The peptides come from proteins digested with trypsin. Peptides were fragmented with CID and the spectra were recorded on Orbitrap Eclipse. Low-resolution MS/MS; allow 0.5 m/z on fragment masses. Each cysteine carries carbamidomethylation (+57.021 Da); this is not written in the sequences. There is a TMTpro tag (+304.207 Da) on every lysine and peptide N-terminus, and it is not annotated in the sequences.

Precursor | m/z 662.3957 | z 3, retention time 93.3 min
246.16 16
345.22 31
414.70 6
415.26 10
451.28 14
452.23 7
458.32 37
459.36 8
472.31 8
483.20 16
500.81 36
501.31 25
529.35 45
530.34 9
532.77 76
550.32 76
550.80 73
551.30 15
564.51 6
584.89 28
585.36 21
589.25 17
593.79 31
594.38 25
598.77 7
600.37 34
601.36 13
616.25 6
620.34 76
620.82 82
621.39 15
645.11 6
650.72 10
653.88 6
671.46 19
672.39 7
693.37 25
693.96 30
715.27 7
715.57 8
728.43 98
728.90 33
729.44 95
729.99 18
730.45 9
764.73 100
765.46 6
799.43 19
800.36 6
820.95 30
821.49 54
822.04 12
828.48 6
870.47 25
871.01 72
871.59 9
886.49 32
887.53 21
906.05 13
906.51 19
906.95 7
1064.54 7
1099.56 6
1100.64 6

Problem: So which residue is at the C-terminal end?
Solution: That is arginine (R).

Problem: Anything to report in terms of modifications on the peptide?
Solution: Negative.

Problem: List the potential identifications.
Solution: TPVILDGVSAGAAALVAR - almost certain

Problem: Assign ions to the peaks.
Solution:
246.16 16 y2
345.22 31 y3
414.70 6 ?
415.26 10 ?
451.28 14 ?
452.23 7 ?
458.32 37 y4
459.36 8 y4 13C
472.31 8 b6²⁺
483.20 16 ?
500.81 36 ?
501.31 25 ?
529.35 45 y5
530.34 9 y5 13C
532.77 76 ?
550.32 76 ?
550.80 73 ?
551.30 15 ?
564.51 6 ?
584.89 28 b9-H2O²⁺
585.36 21 ?
589.25 17 ?
593.79 31 b9²⁺
594.38 25 ?
598.77 7 ?
600.37 34 y6
601.36 13 y6 13C
616.25 6 ?
620.34 76 b10-H2O²⁺
620.82 82 ?
621.39 15 ?
645.11 6 ?
650.72 10 ?
653.88 6 ?
671.46 19 y7
672.39 7 y7 13C
693.37 25 b12²⁺
693.96 30 ?
715.27 7 ?
715.57 8 b4
728.43 98 y8
728.90 33 b13²⁺
729.44 95 ?
729.99 18 ?
730.45 9 ?
764.73 100 b14²⁺
765.46 6 ?
799.43 19 y9
800.36 6 y9 13C
820.95 30 b15²⁺
821.49 54 ?
822.04 12 ?
828.48 6 b5
870.47 25 ?
871.01 72 b16²⁺
871.59 9 ?
886.49 32 y10
887.53 21 y10 13C
906.05 13 ?
906.51 19 b17²⁺
906.95 7 ?
1064.54 7 ?
1099.56 6 b8
1100.64 6 ?

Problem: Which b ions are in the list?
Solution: b4, b5, b6, b8, b9, b12, b13, b14, b15, b16 and b17.

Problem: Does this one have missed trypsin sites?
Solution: Count: 0.

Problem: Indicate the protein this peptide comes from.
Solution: Nicotinate-nucleotide--dimethylbenzimidazole phosphoribosyltransferase (cobT, A0A291Q4C2), residues 1270 to 1287.